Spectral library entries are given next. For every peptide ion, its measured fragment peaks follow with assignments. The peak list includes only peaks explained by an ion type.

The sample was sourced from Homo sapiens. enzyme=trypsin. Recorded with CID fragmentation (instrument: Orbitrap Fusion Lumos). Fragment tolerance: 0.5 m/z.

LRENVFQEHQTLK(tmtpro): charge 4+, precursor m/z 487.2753
306.8 | 14.2% = b_5++; 380.3 | 35.8% = b_6++; 444.3 | 13.3% = b_7++; 445.7 | 23.7% = y_8+++; 451.3 | 94.1% = y_1;
452.2 | 20.1% = y_1 M+1; 461.6 | 28.6% = b_11+++; 499.4 | 9.2% = b_12+++; 513.3 | 6.3% = b_4; 530.4 | 18.8% = y_6++;
564.4 | 5.0% = y_2; 585.5 | 35.0% = y_7-H2O++; 594.4 | 62.1% = y_7++; 612.3 | 27.4% = b_5; 613.3 | 6.4% = b_5 M+1;
659.1 | 9.1% = y_8-H2O++; 668.0 | 40.3% = y_8++; 683.0 | 45.7% = b_11-H2O++; 692.0 | 100.0% = b_11++; 759.4 | 3.0% = b_6
Reliability: very high